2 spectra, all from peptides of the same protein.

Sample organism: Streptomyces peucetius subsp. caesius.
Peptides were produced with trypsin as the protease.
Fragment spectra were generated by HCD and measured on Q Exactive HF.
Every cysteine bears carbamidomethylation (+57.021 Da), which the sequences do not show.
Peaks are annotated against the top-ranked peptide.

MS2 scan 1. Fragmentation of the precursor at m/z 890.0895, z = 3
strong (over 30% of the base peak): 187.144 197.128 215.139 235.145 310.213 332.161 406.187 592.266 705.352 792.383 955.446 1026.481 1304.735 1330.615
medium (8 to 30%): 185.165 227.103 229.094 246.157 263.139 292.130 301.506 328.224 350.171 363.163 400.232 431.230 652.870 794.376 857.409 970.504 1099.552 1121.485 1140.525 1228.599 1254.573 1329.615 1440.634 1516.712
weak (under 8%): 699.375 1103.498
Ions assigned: 187.14 a2 | 197.13 b2-H2O | 215.14 b2 | 229.09 internal-NN | 246.16 y2 | 310.21 b3-H2O | 328.22 b3 | 406.19 y3 | 592.27 y4 | 705.35 y5 | 792.38 y6 | 857.41 b15++ | 955.45 y7 | 1026.48 y8 | 1099.55 b10 | 1121.49 y18++ | 1140.53 y9 | 1228.60 b11 | 1254.57 y10 | 1440.63 y11
Call: LTLVDNDKAEEWNNAYSLWCAR, 99%

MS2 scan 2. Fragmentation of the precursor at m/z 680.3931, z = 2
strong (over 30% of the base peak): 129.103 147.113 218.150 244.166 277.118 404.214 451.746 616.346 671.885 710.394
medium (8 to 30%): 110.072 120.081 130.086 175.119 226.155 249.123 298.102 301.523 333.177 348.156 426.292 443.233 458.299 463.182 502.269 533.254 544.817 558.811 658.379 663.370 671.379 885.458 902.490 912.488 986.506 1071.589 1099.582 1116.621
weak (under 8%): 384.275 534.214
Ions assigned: 129.10 y1-H2O | 130.09 y1-NH3 | 147.11 y1 | 226.16 y2-H2O | 244.17 y2 | 426.29 b3 | 443.23 b7-NH3++ | 451.75 b7++ | 458.30 y4 | 502.27 b8++ | 558.81 b9++ | 671.38 prec-H2O++ | 671.89 prec-NH3++ | 885.46 b7-NH3 | 902.49 b7 | 986.51 b8-NH3 | 1099.58 b9-NH3 | 1116.62 b9
Call: RLRPYTDTLPK, 99%

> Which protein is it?
Phosphocholine cytidylyltransferase family protein (OGH68_32805, A0ABY6IFH6).

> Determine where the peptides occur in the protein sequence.
RLRPYTDTLPK (13-23), LTLVDNDKAEEWNNAYSLWCAR (81-102).

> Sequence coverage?
Residue count: 33 covered of 250 total (13%).